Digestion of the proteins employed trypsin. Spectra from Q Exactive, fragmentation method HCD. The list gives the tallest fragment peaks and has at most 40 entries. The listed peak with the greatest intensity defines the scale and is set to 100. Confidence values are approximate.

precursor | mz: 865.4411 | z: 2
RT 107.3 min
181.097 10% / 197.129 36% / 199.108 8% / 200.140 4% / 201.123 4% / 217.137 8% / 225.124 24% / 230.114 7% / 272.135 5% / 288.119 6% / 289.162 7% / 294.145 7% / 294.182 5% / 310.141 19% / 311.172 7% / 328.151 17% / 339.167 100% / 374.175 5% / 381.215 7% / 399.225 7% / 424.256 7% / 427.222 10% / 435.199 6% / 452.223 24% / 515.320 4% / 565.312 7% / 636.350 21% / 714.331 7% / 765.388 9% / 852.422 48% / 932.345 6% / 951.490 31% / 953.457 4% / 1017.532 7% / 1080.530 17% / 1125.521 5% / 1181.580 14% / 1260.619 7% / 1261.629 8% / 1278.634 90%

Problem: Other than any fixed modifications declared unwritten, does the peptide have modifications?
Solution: Yes; cyclisation to pyroglutamate on the N-terminus.

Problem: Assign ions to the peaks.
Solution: b3 at 339.167; y7 at 852.422; a2 at 197.129; y8 at 951.490; b2 at 225.124; y3 at 452.223; y5 at 636.350; int. PTE-H2O at 310.141; int. PTE at 328.151; y9 at 1080.530; y10 at 1181.580; int. PTEV at 427.222; int. PT-H2O at 181.097; y6 at 765.388; int. PT at 199.108; b12-NH3 at 1261.629; y11-H2O at 1260.619; y4 at 565.312; y2 at 289.162; a3 at 311.172; y3-NH3 at 435.199; int. SEA at 288.119; y2-NH3 at 272.135

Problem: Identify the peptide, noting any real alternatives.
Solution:
1. (pyro)-QINLPTEVSEAIYNR (prob. 0.99)

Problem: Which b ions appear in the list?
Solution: b2 and b3.

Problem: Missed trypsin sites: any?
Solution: Count: 0.

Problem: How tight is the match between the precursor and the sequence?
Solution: Calculated m/z 865.4414 implies an error of -0.4 ppm.

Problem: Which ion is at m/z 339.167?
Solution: m/z 339.167 corresponds to b3, i.e. the first 3 residues (QIN), charge 1+.